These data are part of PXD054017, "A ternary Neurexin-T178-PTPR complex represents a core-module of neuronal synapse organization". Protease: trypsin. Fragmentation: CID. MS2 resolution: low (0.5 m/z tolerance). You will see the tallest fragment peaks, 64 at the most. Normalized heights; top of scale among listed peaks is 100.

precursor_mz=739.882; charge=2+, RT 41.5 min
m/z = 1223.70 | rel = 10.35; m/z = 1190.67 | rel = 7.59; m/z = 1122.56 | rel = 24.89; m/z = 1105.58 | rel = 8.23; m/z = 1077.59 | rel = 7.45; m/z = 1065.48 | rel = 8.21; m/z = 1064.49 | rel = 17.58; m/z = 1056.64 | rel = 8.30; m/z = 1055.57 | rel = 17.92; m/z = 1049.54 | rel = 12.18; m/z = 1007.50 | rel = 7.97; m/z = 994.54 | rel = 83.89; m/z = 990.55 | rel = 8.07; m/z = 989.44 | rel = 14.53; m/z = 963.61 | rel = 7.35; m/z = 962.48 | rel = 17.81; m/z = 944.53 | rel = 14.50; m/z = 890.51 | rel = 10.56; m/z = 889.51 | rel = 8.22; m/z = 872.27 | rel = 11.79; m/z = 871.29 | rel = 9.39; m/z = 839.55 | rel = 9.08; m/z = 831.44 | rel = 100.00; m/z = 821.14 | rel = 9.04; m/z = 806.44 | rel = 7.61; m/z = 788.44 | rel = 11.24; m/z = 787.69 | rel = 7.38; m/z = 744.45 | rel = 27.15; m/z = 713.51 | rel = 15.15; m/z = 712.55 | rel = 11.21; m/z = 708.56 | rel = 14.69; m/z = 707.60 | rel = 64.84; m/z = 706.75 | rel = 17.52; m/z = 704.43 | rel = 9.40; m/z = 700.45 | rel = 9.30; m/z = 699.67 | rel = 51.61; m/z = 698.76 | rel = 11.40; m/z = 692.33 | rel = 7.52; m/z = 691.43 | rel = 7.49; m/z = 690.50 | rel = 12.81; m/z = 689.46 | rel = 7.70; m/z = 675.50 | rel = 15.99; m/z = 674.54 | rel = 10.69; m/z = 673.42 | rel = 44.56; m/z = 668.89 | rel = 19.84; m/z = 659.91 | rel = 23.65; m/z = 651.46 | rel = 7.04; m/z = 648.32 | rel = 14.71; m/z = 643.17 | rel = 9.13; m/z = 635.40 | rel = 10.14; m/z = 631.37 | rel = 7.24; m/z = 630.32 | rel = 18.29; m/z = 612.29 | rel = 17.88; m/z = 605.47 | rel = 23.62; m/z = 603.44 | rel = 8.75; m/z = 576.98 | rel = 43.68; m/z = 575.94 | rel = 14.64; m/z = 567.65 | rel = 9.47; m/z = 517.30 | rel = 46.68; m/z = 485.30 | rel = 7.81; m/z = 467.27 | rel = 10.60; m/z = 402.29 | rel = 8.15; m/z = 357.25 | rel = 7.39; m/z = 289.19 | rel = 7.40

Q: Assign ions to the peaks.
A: y2 (289.19), y3 (402.29), y4 (517.30), y5 (673.42), y6 (744.45), y7 (831.44), y8 (994.54), y9 (1122.56), y10 (1223.70), y10++ (612.29), y11++ (668.89), y12++ (704.43), b4 (357.25), b5 (485.30), b6 (648.32), b8 (806.44), b9 (962.48), b10 (1077.59), b11 (1190.67), y9-NH3 (1105.58), b5-H2O (467.27), b6-H2O (630.32), b8-H2O (788.44), b9-H2O (944.53), a10 (1049.54), y5 M+1 (674.54), b9 M+1 (963.61)

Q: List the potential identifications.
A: AALTQYSAK[+27.9949]DINR
Match confidence: 90%

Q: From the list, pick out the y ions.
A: y2, y3, y4, y5, y6, y7, y8, y9, y10, y11 and y12.

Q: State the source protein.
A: SRC kinase signaling inhibitor 1 (Srcin1, Q9QWI6, Mus musculus), residues 987 to 999; number of other genes with the same peptide: 1.

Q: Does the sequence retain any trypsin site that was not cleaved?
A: None.